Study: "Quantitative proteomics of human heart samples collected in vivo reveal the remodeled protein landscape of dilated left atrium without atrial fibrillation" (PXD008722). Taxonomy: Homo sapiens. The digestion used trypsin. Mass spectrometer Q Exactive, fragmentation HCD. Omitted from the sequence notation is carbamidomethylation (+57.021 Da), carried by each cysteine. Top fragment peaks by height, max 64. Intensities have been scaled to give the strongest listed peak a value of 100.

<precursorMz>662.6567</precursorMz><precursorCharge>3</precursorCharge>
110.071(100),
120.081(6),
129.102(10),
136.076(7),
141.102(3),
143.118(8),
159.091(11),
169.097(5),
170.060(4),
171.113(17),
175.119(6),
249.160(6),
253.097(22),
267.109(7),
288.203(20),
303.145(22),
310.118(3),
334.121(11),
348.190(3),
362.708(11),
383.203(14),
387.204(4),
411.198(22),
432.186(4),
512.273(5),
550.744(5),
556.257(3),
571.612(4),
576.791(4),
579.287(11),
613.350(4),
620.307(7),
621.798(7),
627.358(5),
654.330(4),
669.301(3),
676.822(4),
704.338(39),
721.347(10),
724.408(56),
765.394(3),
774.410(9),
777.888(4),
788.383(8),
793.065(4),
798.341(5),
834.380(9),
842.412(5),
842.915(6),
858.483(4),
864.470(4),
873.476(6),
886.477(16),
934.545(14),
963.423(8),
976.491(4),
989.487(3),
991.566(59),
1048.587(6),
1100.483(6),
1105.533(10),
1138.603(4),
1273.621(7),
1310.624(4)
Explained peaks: 303.145 y2; 432.186 y3; 834.380 y7; 963.423 y8; 1100.483 y9; 550.744 y9(2+); 1310.624 y11; 704.338 y12(2+); 788.383 y14(2+); 571.612 y15(3+); 411.198 b4; 579.287 b6; 387.204 b8(2+); 886.477 b9; 512.273 b10(2+); 576.791 b11(2+); 620.307 b12(2+); 721.347 b14(2+); 777.888 b15(2+); 842.412 b16(2+); 676.822 b13-H2O(2+); 383.203 a4; 858.483 a9; 141.102 int(PA-CO); 169.097 int(PA); 267.109 int(HE); 110.071 Imm-H; 120.081 Imm-F; 842.915 b16(2+) isotope
Assignment: SSVHPAPPLHESMALEHF
Confidence: firm, 99%
Lower-ranked matches: none close
Modifications: none | Elemental formula: C89H132N24O26S | Error: +0.9 ppm | Explained intensity: 49% | Backbone bonds with an ion: 12 of 17 | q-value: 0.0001 | From protein: Aquaporin-7 (AQP7, O14520) | Order not shown by the fragments: S1-V3, P5-A6, M13-A14, H17-F18